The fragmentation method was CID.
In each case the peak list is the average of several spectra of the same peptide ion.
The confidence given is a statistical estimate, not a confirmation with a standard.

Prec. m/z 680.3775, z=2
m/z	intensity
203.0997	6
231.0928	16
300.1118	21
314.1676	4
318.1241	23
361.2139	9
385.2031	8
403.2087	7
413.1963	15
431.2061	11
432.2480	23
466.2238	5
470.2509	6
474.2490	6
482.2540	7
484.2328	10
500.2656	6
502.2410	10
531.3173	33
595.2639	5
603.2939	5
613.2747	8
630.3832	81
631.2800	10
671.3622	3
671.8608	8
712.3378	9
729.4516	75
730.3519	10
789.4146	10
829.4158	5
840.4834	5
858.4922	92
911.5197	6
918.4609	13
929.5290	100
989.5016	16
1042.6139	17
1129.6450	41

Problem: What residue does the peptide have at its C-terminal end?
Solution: Arginine (R).

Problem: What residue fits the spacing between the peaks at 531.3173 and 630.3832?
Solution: Difference 99.0659, in line with valine (V) (residue mass 99.0684).

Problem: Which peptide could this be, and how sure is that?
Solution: TESLAEVVVASVR
Estimated confidence: firm

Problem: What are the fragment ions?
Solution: 203.10 -> a2 | 231.09 -> b2 | 300.11 -> b3-H2O | 314.17 -> internal LAE | 318.12 -> b3 | 361.21 -> y3 | 403.21 -> a4 | 413.20 -> b4-H2O | 431.21 -> b4 | 432.25 -> y4 | 474.25 -> a5 | 484.23 -> b5-H2O | 502.24 -> b5 | 531.32 -> y5 | 603.29 -> a6 | 613.27 -> b6-H2O | 630.38 -> y6 | 631.28 -> b6 | 671.36 -> prec-H2O++ | 671.86 -> prec-NH3++ | 712.34 -> b7-H2O | 729.45 -> y7 | 730.35 -> b7 | 829.42 -> b8 | 840.48 -> y8-H2O | 858.49 -> y8 | 911.52 -> y9-H2O | 929.53 -> y9 | 1042.61 -> y10 | 1129.65 -> y11

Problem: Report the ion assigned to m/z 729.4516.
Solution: That's y7 at m/z 729.4516, in other words the last 7 residues (VVVASVR), charge 1+.

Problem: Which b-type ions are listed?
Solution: b2, b3, b4, b5, b6, b7 and b8.

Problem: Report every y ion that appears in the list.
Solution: y3, y4, y5, y6, y7, y8, y9, y10 and y11.

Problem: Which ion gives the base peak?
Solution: The peak at m/z 929.5290 belongs to y9, i.e. the last 9 residues (AEVVVASVR), charge 1+.